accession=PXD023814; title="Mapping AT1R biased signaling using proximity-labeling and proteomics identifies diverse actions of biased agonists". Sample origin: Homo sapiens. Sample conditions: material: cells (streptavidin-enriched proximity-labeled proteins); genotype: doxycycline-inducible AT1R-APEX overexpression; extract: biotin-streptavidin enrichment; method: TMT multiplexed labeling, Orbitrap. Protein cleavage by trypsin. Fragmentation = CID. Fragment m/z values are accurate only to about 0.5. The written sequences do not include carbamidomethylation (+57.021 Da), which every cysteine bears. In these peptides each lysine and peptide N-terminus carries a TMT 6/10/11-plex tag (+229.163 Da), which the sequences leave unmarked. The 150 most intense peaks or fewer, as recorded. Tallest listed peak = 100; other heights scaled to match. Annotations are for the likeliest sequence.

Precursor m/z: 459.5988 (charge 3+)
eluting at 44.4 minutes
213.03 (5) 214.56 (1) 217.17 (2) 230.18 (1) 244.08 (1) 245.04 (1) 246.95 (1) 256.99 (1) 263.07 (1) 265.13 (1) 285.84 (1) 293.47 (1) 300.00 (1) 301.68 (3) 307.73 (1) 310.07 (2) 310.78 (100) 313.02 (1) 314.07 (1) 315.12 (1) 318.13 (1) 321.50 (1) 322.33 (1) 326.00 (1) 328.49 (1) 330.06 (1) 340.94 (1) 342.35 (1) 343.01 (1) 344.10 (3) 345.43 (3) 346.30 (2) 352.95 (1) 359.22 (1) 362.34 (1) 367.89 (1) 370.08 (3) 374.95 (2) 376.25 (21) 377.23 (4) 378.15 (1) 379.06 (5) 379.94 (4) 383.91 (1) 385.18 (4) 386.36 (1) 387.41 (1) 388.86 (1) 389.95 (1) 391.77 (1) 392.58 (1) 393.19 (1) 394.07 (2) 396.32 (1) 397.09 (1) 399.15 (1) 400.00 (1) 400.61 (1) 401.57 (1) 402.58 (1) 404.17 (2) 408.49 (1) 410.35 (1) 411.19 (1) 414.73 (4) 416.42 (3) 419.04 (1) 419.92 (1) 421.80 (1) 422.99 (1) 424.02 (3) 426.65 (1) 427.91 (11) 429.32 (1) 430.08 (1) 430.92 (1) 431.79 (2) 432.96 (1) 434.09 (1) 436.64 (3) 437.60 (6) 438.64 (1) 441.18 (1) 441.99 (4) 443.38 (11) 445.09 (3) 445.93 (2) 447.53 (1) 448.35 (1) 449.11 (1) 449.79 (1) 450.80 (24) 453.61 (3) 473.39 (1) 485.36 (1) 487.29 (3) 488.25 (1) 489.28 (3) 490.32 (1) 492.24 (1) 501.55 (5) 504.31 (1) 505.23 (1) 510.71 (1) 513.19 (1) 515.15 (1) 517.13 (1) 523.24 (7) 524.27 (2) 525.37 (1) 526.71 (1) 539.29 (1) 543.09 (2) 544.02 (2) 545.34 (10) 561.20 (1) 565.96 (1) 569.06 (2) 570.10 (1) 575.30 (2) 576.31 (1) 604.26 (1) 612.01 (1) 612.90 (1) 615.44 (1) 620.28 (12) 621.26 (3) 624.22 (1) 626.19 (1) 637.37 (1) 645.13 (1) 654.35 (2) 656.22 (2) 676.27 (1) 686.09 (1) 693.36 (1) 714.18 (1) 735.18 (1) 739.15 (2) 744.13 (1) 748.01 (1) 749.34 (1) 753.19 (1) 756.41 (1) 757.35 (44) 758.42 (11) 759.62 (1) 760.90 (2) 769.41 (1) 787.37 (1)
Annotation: y1 +K 376.25 | y2 +F 523.24 | y3 +P 620.28 | y3²⁺ 310.78 | b3 +LDS 545.34 | b5 +PD 757.35 | b6²⁺ +P 427.91 | y1+i 377.23 | y2+i 524.27 | y3+i 621.26 | b5+i 758.42
Sequence: LDSPDPFK
Chance of being right: 95%
PTMs: only the fixed ones; Monoisotopic mass: 1375.7753 Da; Precursor mass error: -0.5 ppm; Intensity explained: 50%; From protein: Epidermal growth factor receptor substrate 15 (EPS15, P42566); Organism: Homo sapiens; Order not shown by the fragments: L1-S3, P4-D5